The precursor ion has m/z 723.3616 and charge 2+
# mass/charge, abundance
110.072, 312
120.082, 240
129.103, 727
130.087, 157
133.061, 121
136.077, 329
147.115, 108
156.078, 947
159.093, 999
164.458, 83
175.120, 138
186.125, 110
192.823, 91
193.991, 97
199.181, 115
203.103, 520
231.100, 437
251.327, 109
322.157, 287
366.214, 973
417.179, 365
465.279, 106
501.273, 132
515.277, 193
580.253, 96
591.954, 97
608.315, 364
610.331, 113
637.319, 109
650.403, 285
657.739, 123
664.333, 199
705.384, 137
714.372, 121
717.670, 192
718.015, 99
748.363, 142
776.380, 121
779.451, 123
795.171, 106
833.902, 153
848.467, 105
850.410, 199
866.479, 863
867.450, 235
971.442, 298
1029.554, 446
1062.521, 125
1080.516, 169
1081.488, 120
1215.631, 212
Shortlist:
* TEWYSEGKVPLH	0.99
Elemental formula: C67H96N16O20
Theoretical neutral mass: 1444.6987 Da
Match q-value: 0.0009
Precursor neutral mass: 1444.709 Da
Fragment annotation:
immonium W	159.093
y3	366.214
y1	156.078
y8	866.479
a2	203.103
y9	1029.554
b2	231.100
b3	417.179
y10^2	608.315
immonium Y	136.077
immonium H	110.072
y6	650.403
y10	1215.631
y11-NH3^2	664.333
y9^2	515.277
b9	1080.516
y7	779.451
internal GK	186.125
b11-NH3^2	637.319
y4	465.279
y8-H2O	848.467
b4	580.253

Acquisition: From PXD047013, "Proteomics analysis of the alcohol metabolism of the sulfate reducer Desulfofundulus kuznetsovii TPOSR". In terms of species, the sample is from Desulfofundulus sp. TPOSR. Sample conditions: strain: TPOSR (DSM 110707); genome: GCF_011393055.1; material: cells; treatment: methanol (20 mM) as electron donor; time: mid-exponential phase. The digesting enzyme was trypsin. Precursors were fragmented using HCD; instrument: Orbitrap Exploris 480.